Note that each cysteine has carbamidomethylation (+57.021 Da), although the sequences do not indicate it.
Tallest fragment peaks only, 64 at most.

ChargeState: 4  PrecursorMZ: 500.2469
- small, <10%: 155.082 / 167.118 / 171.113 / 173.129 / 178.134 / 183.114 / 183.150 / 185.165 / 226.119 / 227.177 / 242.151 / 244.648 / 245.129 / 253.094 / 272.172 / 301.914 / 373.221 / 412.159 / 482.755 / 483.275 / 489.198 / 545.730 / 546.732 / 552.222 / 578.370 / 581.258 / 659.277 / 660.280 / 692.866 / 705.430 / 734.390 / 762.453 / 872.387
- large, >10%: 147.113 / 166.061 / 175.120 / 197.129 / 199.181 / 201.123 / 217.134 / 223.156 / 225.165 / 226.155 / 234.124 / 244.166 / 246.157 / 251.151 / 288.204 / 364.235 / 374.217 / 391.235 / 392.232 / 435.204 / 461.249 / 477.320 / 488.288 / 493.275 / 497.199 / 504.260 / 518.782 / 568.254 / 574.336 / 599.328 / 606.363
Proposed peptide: no peptide assigned
Observed mass: 1996.958 Da

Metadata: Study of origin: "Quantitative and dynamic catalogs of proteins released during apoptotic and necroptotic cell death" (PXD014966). Species: Homo sapiens. Recorded for this sample: time: 1 h; method: label-free. Protease for the digest: trypsin. Fragmentation | HCD.